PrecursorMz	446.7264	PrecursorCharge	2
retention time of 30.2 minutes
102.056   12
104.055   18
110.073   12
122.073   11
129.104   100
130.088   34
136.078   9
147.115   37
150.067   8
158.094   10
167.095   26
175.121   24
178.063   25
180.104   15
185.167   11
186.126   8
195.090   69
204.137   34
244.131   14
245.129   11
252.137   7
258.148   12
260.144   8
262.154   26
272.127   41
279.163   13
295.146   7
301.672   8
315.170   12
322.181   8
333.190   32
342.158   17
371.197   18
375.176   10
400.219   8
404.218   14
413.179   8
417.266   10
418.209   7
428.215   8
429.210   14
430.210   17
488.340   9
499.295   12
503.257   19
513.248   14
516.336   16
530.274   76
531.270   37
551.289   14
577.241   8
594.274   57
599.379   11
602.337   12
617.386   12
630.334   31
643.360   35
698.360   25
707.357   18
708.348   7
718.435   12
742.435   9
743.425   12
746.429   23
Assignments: 147.115 -> y1, 204.137 -> y2, 404.218 -> y4, 551.289 -> y5, 698.360 -> y6, 418.209 -> y7^2, 195.090 -> b2, 342.158 -> b3, 129.104 -> y1-H2O, 130.088 -> y1-NH3, 186.126 -> y2-H2O, 315.170 -> y3-H2O, 167.095 -> a2, 102.056 -> E immonium, 110.073 -> H immonium
Best hit: GHFFAEGK
Confidence: very high
Also possible: -
Modified residues: none
Molecular formula: C42H57N11O11
Precursor mass error: +16.1 ppm
Explained intensity: 33%
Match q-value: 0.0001
Precursor neutral mass: 891.438 Da
Probably mixed in: MKDGVVIM[+15.9949]NASR [z=3] - 175.121 -> y1, 260.144 -> b2, 262.154 -> y2, 333.190 -> y3, 375.176 -> b3, 531.270 -> b5, 594.274 -> y5, 630.334 -> b6, 707.357 -> y6, 743.425 -> b7

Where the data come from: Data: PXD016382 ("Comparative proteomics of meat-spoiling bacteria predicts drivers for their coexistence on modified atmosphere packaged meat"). Enzymatic digestion was performed using trypsin. Acquisition details: instrument Q Exactive HF-X, fragmentation HCD.